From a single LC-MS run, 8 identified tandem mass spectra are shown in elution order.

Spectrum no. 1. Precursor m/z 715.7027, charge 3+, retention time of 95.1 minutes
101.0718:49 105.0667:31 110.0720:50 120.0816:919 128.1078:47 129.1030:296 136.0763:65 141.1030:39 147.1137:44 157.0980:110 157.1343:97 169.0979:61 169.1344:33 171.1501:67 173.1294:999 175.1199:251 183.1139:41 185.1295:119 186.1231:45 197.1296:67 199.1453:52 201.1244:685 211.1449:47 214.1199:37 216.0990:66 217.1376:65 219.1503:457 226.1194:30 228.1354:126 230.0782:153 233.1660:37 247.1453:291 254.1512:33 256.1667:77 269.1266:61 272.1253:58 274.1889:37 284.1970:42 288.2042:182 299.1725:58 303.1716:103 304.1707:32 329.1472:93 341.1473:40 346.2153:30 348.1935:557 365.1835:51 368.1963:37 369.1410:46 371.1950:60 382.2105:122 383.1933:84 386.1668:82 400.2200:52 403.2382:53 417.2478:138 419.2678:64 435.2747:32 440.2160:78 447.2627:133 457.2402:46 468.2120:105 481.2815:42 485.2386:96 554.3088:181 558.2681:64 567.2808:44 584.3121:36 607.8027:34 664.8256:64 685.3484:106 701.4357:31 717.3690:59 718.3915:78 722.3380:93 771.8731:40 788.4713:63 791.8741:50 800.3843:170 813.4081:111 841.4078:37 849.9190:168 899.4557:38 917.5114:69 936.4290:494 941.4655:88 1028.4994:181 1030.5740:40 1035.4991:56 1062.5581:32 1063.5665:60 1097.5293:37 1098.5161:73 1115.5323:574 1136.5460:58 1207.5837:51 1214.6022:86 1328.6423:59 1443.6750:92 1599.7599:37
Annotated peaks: [(175.12, "y1 +R"), (288.20, "y2 +I"), (417.25, "y3 +E"), (554.31, "y4 +H"), (685.35, "y5 +M"), (813.41, "y6 +Q"), (941.47, "y7 +Q"), (1028.50, "y8 +S"), (1115.53, "y9 +S"), (558.27, "y9²⁺"), (1214.60, "y10 +V"), (607.80, "y10²⁺"), (1328.64, "y11 +N"), (664.83, "y11²⁺"), (1443.68, "y12 +D"), (722.34, "y12²⁺"), (771.87, "y13²⁺ +V"), (1599.76, "y14 +G"), (800.38, "y14²⁺"), (849.92, "y15²⁺ +V"), (899.46, "y16²⁺ +V"), (201.12, "b2 +SI"), (348.19, "b3 +F"), (447.26, "b4 +V"), (400.22, "y3-NH3"), (1097.53, "y9-H2O"), (791.87, "y14-NH3²⁺"), (841.41, "y15-NH3²⁺"), (183.11, "b2-H2O"), (173.13, "a2"), (419.27, "a4"), (129.10, "VG-CO internal"), (157.10, "VG internal"), (171.15, "VV-CO internal"), (186.12, "NV-CO internal"), (199.15, "VV internal"), (214.12, "NV internal"), (216.10, "SQ internal"), (219.15, "FV-CO internal"), (230.08, "DN internal"), (247.15, "FV internal"), (256.17, "VVG internal"), (272.13, "GVD internal"), (329.15, "VDN internal"), (346.22, "FVV internal"), (371.20, "VGVD internal"), (386.17, "GVDN internal"), (403.24, "FVVG internal"), (101.07, "immonium Q"), (110.07, "immonium H"), (120.08, "immonium F")]
Peptide: SIFVVGVDNVSSQQMHEIR
ID confidence: 0.99

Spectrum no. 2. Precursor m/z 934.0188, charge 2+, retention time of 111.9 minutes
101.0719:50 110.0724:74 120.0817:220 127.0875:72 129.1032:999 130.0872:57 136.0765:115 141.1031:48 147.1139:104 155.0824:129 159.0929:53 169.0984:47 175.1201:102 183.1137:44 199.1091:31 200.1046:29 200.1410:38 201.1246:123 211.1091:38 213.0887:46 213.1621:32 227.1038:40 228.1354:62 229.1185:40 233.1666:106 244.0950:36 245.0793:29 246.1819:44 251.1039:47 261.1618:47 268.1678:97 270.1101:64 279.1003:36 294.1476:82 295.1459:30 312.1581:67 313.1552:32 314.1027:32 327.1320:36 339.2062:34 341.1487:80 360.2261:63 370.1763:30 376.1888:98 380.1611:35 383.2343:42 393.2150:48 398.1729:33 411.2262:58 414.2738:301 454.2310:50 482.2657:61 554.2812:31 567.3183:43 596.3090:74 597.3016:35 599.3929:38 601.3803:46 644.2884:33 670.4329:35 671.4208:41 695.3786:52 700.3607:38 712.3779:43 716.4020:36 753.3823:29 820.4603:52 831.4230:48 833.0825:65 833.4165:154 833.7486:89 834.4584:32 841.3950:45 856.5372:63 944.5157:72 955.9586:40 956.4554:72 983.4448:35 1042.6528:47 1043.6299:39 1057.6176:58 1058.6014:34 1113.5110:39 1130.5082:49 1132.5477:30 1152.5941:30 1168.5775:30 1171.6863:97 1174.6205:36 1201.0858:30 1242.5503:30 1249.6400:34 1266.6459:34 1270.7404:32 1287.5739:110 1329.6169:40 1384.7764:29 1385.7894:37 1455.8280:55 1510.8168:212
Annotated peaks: [(147.11, "y1 +K"), (246.18, "y2 +V"), (360.23, "y3 +N"), (716.40, "y6 +DQL"), (831.42, "y7 +D"), (944.52, "y8 +L"), (1510.82, "y13"), (229.12, "b2 +DL"), (1266.65, "b11"), (129.10, "y1-H2O"), (130.09, "y1-NH3"), (211.11, "b2-H2O"), (339.21, "b3-H2O"), (567.32, "b10-H2O²⁺"), (1249.64, "b11-NH3"), (201.12, "a2"), (101.07, "immonium Q")]
Peptide: DLKPENLLLDDQLNVK
ID confidence: 0.90

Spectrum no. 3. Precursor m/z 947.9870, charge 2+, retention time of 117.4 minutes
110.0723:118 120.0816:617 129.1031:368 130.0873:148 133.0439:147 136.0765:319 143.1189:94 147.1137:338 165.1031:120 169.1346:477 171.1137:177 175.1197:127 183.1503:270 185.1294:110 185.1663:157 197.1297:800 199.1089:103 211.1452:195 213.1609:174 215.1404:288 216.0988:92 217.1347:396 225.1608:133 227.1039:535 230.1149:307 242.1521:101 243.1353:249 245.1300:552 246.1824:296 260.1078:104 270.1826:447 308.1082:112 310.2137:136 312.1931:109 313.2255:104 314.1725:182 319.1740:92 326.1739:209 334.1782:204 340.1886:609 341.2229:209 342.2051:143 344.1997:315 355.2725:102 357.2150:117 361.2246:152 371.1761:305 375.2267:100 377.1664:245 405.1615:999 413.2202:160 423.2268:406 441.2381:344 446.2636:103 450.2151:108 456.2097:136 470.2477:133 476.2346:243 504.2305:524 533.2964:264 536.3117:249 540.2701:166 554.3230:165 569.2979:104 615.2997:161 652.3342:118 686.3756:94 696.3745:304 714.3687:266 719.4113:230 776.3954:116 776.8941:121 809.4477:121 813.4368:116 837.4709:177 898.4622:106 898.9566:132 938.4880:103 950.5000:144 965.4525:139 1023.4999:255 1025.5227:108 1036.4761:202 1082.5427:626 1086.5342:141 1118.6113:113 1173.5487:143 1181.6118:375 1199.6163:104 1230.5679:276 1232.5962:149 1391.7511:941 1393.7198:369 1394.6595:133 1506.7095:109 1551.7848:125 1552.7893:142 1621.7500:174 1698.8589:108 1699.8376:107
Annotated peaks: [(147.11, "y1 +K"), (246.18, "y2 +V"), (375.23, "y3 +E"), (446.26, "y4 +A"), (533.30, "y5 +S"), (809.45, "y7 +LY"), (938.49, "y8 +E"), (1025.52, "y9 +S"), (1082.54, "y10 +G"), (1181.61, "y11 +V"), (1391.75, "y13 +PI"), (696.37, "y13²⁺"), (1551.78, "y14 +C(+57.02)"), (776.40, "y14²⁺"), (1698.86, "y15 +F"), (898.46, "y16²⁺ +P"), (197.13, "b2 +VP"), (344.20, "b3 +F"), (504.23, "b4 +C(+57.02)"), (714.37, "b6 +PI"), (813.44, "b7 +V"), (1086.53, "b10 +GSE"), (1199.62, "b11 +L"), (129.10, "y1-H2O"), (130.09, "y1-NH3"), (357.22, "y3-H2O"), (169.13, "a2"), (476.23, "a4"), (686.38, "a6"), (270.18, "IVG internal"), (310.21, "PIV internal"), (371.18, "C(+57.02)PI internal"), (405.16, "PFC(+57.02) internal"), (470.25, "C(+57.02)PIV internal"), (615.30, "PFC(+57.02)PI internal"), (120.08, "immonium F"), (133.04, "immonium C(cam)"), (136.08, "immonium Y"), (776.89, "y14²⁺ 13C"), (898.96, "y16²⁺ 13C"), (1552.79, "y14 13C")]
Peptide: VPFC(+57.02)PIVGSELYSAEVK
ID confidence: 0.99

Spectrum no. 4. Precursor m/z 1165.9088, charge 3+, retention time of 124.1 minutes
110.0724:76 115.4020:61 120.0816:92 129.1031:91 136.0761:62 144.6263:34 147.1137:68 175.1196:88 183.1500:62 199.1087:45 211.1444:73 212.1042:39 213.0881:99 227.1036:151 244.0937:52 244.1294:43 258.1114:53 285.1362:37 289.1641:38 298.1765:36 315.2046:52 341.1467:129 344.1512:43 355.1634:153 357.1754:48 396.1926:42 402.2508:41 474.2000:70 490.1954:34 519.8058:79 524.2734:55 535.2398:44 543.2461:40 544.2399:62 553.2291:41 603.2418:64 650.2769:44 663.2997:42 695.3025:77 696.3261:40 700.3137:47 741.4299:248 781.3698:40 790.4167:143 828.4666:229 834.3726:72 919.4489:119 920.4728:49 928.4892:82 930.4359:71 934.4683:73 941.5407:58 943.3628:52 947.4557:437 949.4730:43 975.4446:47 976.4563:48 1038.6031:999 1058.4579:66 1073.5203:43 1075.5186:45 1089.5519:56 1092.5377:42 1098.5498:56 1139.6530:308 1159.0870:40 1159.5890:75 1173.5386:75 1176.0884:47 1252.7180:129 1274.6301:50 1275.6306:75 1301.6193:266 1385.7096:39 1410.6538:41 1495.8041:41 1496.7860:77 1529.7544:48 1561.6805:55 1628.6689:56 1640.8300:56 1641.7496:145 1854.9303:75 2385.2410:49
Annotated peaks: [(175.12, "y1 +R"), (289.16, "y2 +N"), (402.25, "y3 +I"), (741.43, "y6 +PEI"), (828.47, "y7 +S"), (941.54, "y8 +L"), (1038.60, "y9 +P"), (519.81, "y9²⁺"), (1139.65, "y10 +T"), (1252.72, "y11 +L"), (1495.80, "y13 +NE"), (1854.93, "y16 +PDF"), (663.30, "b5"), (834.37, "b8 +GGG"), (947.46, "b9 +L"), (1173.54, "b11 +PE"), (1301.62, "b12 +Q"), (1641.75, "b15 +PEN"), (1089.55, "y19-NH3²⁺"), (930.44, "b9-NH3"), (183.15, "LP-CO internal"), (199.11, "TP internal"), (211.14, "LP internal"), (212.10, "NP internal"), (213.09, "PD internal"), (227.10, "PE internal"), (244.09, "EN internal"), (258.11, "EQ internal"), (298.18, "PLS internal"), (341.15, "PEN internal"), (355.16, "PEQ internal"), (474.20, "NPDF internal"), (524.27, "PLSPE internal"), (553.23, "PENPD internal"), (603.24, "PDFNE internal"), (695.30, "PEQPEN internal"), (120.08, "immonium F")]
Peptide: KEFEEGGGLPEQPENPDFNELTPLSPEIINR
ID confidence: 0.99

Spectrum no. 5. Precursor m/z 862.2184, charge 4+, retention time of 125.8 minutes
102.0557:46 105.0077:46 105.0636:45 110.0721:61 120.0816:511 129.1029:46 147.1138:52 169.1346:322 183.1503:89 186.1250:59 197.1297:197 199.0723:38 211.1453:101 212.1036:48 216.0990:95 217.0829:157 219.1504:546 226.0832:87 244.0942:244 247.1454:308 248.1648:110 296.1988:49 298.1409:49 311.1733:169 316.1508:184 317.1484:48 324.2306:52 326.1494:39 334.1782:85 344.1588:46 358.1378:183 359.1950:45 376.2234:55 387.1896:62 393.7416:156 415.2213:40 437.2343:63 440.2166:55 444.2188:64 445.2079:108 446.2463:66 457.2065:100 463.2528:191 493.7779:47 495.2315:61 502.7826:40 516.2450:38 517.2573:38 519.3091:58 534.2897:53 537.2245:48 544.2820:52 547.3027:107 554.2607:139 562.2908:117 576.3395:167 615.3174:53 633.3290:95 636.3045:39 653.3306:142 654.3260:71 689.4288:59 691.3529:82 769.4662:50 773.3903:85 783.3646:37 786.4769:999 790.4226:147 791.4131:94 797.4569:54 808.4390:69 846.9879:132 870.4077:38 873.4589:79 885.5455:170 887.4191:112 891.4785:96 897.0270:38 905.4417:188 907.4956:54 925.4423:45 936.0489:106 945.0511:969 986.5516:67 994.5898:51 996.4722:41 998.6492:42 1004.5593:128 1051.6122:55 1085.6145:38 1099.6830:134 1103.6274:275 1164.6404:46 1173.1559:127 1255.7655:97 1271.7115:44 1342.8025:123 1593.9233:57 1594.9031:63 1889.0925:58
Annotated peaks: [(147.11, "y1 +K"), (248.16, "y2 +T"), (376.22, "y3 +Q"), (463.25, "y4 +S"), (576.34, "y5 +L"), (689.43, "y6 +L"), (786.48, "y7 +P"), (393.74, "y7²⁺"), (885.55, "y8 +V"), (1099.68, "y10 +TI"), (1255.77, "y12 +GV"), (1342.80, "y13 +S"), (797.46, "y16²⁺ +GGH"), (846.99, "y17²⁺ +V"), (1889.09, "y19 +PV"), (945.05, "y19²⁺"), (994.59, "y20²⁺ +V"), (1051.61, "y21²⁺ +N"), (1173.16, "y23²⁺ +NE"), (247.15, "b2 +FV"), (334.18, "b3 +S"), (562.29, "b5 +EV"), (633.33, "b6 +A"), (905.44, "b9 +GTN"), (129.10, "y1-H2O"), (359.20, "y3-NH3"), (936.05, "y19-H2O²⁺"), (1164.64, "y23-NH3²⁺"), (445.21, "b4-H2O"), (544.28, "b5-H2O"), (615.32, "b6-H2O"), (773.39, "b8-H2O"), (219.15, "a2"), (169.13, "PV-CO internal"), (183.15, "PL-CO internal"), (197.13, "PV internal"), (199.07, "SE-H2O internal"), (211.15, "PL internal"), (212.10, "NP internal"), (216.10, "TN internal"), (217.08, "SE internal"), (226.08, "NE-H2O internal"), (244.09, "NE internal"), (296.20, "VPV internal"), (298.14, "VSE-H2O internal"), (311.17, "NPV internal"), (316.15, "VSE internal"), (317.15, "SQT internal"), (324.23, "PLL internal"), (344.16, "AGTN internal"), (358.14, "NEN internal"), (387.19, "SEVA internal"), (415.22, "VSEV internal"), (440.22, "PVNE internal"), (457.21, "VNEN internal"), (547.30, "PVVGGH internal"), (554.26, "PVNEN internal"), (653.33, "PVNENV internal"), (102.06, "immonium E"), (110.07, "immonium H"), (120.08, "immonium F")]
Peptide: FVSEVAGTNPVNENVPVVGGHSGVTIVPLLSQTK
ID confidence: 0.99

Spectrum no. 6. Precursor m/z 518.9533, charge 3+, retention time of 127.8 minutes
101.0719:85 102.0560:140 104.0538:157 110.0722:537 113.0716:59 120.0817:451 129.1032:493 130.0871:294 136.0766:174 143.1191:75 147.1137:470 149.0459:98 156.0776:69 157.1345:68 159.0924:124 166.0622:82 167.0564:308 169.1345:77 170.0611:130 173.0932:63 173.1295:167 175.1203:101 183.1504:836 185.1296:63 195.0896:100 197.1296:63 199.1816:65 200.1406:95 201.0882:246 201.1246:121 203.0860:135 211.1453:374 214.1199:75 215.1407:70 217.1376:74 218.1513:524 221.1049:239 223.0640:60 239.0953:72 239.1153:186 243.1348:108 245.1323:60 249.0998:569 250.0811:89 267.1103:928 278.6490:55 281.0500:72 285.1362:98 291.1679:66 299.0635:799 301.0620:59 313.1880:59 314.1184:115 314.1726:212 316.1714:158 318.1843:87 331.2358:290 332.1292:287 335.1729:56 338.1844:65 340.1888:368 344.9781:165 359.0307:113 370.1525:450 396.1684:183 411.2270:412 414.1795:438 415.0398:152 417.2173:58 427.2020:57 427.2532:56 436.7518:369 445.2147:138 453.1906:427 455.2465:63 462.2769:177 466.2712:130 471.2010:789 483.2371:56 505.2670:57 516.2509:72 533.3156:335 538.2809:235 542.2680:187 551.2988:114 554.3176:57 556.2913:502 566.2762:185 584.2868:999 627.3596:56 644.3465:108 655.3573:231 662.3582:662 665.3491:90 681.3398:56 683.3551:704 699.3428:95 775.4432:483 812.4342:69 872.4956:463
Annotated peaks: [(147.11, "y1 +K"), (218.15, "y2 +A"), (331.24, "y3 +L"), (462.28, "y4 +M"), (533.32, "y5 +A"), (662.36, "y6 +E"), (775.44, "y7 +L"), (872.50, "y8 +P"), (436.75, "y8²⁺"), (267.11, "b2 +EH"), (414.18, "b3 +F"), (471.20, "b4 +G"), (584.29, "b5 +I"), (683.36, "b6 +V"), (129.10, "y1-H2O"), (130.09, "y1-NH3"), (200.14, "y2-H2O"), (201.12, "y2-NH3"), (644.35, "y6-H2O"), (249.10, "b2-H2O"), (396.17, "b3-H2O"), (453.19, "b4-H2O"), (566.28, "b5-H2O"), (665.35, "b6-H2O"), (538.28, "b10-H2O²⁺"), (102.06, "a1"), (239.12, "a2"), (556.29, "a5"), (655.36, "a6"), (157.13, "LA-CO internal"), (169.13, "VP-CO internal"), (173.09, "EA-CO internal"), (183.15, "PL-CO internal"), (185.13, "LA internal"), (197.13, "VP internal"), (201.09, "EA internal"), (203.09, "AM internal"), (211.15, "PL internal"), (215.14, "LE-CO internal"), (217.14, "ML-CO internal"), (243.13, "LE internal"), (245.13, "ML internal"), (285.14, "HF internal"), (314.12, "EAM-H2O internal"), (314.17, "LEA internal"), (316.17, "AML internal"), (318.18, "FGI internal"), (332.13, "EAM internal"), (340.19, "PLE internal"), (411.23, "PLEA internal"), (445.21, "LEAM internal"), (542.27, "PLEAM internal"), (104.05, "immonium M"), (110.07, "immonium H"), (120.08, "immonium F")]
Peptide: EHFGIVPLEAMLAK
ID confidence: 0.99

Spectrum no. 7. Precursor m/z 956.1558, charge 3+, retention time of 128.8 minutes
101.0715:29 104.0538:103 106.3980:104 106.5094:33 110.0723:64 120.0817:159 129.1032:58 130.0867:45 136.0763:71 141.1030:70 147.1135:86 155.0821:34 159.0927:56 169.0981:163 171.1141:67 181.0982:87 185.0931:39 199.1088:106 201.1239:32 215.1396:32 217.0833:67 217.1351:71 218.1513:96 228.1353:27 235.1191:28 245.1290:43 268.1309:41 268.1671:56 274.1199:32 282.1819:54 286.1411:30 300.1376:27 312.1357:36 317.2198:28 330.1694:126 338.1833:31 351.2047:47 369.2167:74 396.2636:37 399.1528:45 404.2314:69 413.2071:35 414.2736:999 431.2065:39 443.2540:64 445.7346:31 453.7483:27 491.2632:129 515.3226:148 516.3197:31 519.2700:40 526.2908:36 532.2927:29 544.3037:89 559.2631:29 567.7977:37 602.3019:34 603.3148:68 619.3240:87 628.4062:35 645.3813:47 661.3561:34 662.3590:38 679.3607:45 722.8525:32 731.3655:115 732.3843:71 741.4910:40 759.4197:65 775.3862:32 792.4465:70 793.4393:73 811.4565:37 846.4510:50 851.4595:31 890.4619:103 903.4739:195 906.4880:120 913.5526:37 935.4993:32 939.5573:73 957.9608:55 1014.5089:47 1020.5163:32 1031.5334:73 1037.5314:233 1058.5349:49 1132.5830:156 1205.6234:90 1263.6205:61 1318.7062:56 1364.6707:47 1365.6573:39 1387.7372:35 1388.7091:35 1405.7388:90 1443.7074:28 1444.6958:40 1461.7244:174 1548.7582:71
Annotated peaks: [(147.11, "y1 +K"), (218.15, "y2 +A"), (404.23, "y3 +W"), (491.26, "y4 +S"), (619.32, "y5 +Q"), (846.45, "y7 +NI"), (903.47, "y8 +G"), (1031.53, "y9 +Q"), (1132.58, "y10 +T"), (1263.62, "y11 +M"), (1364.67, "y12 +T"), (1461.72, "y13 +P"), (731.37, "y13²⁺"), (1548.76, "y14 +S"), (245.13, "b2 +FP"), (679.36, "b6"), (792.45, "b7 +I"), (906.49, "b8 +N"), (453.75, "b8²⁺"), (1037.53, "b9 +M"), (519.27, "b9²⁺"), (567.80, "b10²⁺ +P"), (1205.62, "b11 +A"), (603.31, "b11²⁺"), (1318.71, "b12 +L"), (1405.74, "b13 +S"), (129.10, "y1-H2O"), (130.09, "y1-NH3"), (201.12, "y2-NH3"), (602.30, "y5-NH3"), (1014.51, "y9-NH3"), (1443.71, "y13-H2O"), (1444.70, "y13-NH3"), (722.85, "y13-NH3²⁺"), (661.36, "b6-H2O"), (1387.74, "b13-H2O"), (1388.71, "b13-NH3"), (217.14, "a2"), (141.10, "PA-CO internal"), (169.10, "PA internal"), (171.11, "PT-CO internal"), (181.10, "PT-H2O internal"), (185.09, "SP internal"), (199.11, "PT internal"), (228.14, "IN internal"), (235.12, "PH internal"), (268.13, "SPT-H2O internal"), (274.12, "SW internal"), (282.18, "PAL internal"), (286.14, "SPT internal"), (300.14, "MPA internal"), (338.18, "HTV internal"), (369.22, "PALS internal"), (532.29, "PPHTV internal"), (101.07, "immonium Q"), (104.05, "immonium M"), (110.07, "immonium H"), (120.08, "immonium F"), (159.09, "immonium W")]
Peptide: FPPHTVINMPALSPTMTQGNIQSWAK
ID confidence: 0.99

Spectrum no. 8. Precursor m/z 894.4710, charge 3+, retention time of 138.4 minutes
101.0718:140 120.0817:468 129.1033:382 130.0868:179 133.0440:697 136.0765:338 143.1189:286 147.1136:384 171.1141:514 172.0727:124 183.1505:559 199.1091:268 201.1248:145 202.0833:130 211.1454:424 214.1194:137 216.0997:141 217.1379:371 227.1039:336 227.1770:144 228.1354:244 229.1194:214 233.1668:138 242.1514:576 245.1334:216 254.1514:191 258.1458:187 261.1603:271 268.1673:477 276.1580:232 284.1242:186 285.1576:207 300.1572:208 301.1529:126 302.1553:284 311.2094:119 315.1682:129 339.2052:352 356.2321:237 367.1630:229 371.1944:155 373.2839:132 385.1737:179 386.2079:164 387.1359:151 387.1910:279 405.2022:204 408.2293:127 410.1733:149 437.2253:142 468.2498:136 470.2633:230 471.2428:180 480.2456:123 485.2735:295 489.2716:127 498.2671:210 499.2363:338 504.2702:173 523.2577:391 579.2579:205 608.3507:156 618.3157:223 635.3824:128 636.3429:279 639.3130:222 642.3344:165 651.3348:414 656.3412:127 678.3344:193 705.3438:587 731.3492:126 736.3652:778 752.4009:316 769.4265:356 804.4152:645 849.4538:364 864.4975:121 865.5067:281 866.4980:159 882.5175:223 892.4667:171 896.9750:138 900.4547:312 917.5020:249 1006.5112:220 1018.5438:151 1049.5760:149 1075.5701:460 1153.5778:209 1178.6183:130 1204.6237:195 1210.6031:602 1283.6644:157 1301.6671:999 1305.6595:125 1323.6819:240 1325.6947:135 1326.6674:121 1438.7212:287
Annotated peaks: [(147.11, "y1 +K"), (276.16, "y2 +E"), (405.20, "y3 +E"), (504.27, "y4 +V"), (618.32, "y5 +N"), (705.34, "y6 +S"), (804.42, "y7 +V"), (917.50, "y8 +I"), (1018.54, "y9 +T"), (1075.57, "y10 +G"), (1204.62, "y11 +E"), (1301.67, "y12 +P"), (651.33, "y12²⁺"), (731.35, "y13²⁺ +C(+57.02)"), (900.45, "y17²⁺"), (386.21, "b4"), (485.27, "b5 +V"), (656.34, "b7 +GN"), (769.43, "b8 +I"), (882.52, "b9 +L"), (129.10, "y1-H2O"), (130.09, "y1-NH3"), (258.15, "y2-H2O"), (387.19, "y3-H2O"), (301.15, "y5-NH3²⁺"), (1283.66, "y12-H2O"), (642.33, "y12-H2O²⁺"), (254.15, "b3-H2O"), (468.25, "b5-NH3"), (639.31, "b7-NH3"), (752.40, "b8-NH3"), (864.50, "b9-H2O"), (242.15, "LGA internal"), (268.17, "PLG internal"), (284.12, "PEG internal"), (285.16, "GNI internal"), (315.17, "SLN internal"), (339.21, "PLGA internal"), (385.17, "PEGT internal"), (387.14, "C(+57.02)PE internal"), (499.24, "PLGAC(+57.02) internal"), (133.04, "immonium C(cam)")]
Peptide: ASLNVGNILPLGAC(+57.02)PEGTIVSNVEEK
ID confidence: 0.99

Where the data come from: Material from Candida albicans was analysed. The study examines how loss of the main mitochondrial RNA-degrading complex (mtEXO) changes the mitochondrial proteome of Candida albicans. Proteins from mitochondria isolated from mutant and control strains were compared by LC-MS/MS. Recorded for this sample: material: isolated mitochondria; extract: FASP trypsin digest. Protein digestion was performed with trypsin. Fragmentation was carried out by HCD, with LTQ Orbitrap Elite as the instrument.